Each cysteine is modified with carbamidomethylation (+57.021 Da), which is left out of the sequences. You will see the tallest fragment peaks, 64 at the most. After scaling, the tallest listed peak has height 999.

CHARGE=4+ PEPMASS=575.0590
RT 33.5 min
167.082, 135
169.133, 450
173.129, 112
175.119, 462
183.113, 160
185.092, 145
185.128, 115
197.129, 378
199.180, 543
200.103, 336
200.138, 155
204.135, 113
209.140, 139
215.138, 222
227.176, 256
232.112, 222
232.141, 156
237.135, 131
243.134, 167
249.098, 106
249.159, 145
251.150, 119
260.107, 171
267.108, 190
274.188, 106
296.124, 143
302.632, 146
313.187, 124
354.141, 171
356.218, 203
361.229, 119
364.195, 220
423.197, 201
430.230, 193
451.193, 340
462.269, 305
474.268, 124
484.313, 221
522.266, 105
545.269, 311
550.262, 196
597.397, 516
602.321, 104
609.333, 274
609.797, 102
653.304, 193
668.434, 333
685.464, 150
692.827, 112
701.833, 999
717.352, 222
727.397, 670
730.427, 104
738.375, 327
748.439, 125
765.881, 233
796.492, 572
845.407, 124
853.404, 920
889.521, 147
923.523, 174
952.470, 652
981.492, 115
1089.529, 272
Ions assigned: 981.492 = y_8, 717.352 = y_12(2+), 765.881 = y_13(2+) +P, 227.176 = b_2 +LL, 356.218 = b_3 +E, 609.333 = b_11(2+), 199.180 = a_2
Match: LLEIAQVPSEHVDEFTSVRK (confidence 90%)
Modified residues: none
Theoretical neutral mass: 2296.2063 Da
Precursor mass error: +0.3 ppm
Explained intensity: 12%
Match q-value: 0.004
Species: Echinococcus multilocularis
Neutral mass: 2296.207 Da

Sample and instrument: Organism of origin: Echinococcus multilocularis. Recorded for this sample: material: metacestode vesicle tissue; method: nanoLC C18, Q Exactive, data-dependent label-free. The proteins underwent trypsin digestion. MS2 fragmentation method: HCD.